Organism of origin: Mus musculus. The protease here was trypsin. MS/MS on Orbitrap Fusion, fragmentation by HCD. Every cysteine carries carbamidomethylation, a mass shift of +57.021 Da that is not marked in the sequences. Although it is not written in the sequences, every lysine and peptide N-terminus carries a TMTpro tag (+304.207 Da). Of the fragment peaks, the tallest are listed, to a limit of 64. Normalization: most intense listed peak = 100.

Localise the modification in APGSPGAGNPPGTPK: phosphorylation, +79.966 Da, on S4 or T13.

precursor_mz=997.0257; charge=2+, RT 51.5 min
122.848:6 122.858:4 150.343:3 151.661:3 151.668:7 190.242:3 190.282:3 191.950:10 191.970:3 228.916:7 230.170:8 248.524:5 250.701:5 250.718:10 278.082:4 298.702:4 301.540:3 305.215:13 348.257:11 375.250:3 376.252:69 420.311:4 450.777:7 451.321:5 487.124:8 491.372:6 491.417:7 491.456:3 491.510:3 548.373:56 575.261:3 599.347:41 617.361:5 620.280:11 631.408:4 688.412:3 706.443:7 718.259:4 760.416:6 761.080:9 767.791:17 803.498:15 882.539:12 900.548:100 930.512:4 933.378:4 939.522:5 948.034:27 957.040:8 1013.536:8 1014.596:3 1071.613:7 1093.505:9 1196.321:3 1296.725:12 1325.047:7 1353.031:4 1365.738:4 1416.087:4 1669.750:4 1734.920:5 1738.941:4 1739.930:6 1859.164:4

Modification site S4, peptide APGS(ph)PGAGNPPGTPK. On the basis of y5 at 803.498, y6 at 900.548 and y11 at 1296.725, the site that fits is S4, not T13.

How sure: 0.99
Fragment matches: {"y1": 451.321, "y2": 548.373, "y4": 706.443, "y5": 803.498, "y6": 900.548, "y7": 1014.596, "y8": 1071.613, "y11": 1296.725, "b1": 376.252, "b9": 1093.505, "y3-H2O": 631.408, "y6-H2O": 882.539, "y12-H3PO4": 1365.738, "y14-H3PO4++": 760.416, "b4-H3PO4": 599.347, "a1": 348.257, "parent-H3PO4++": 948.034, "tag ion": 305.215}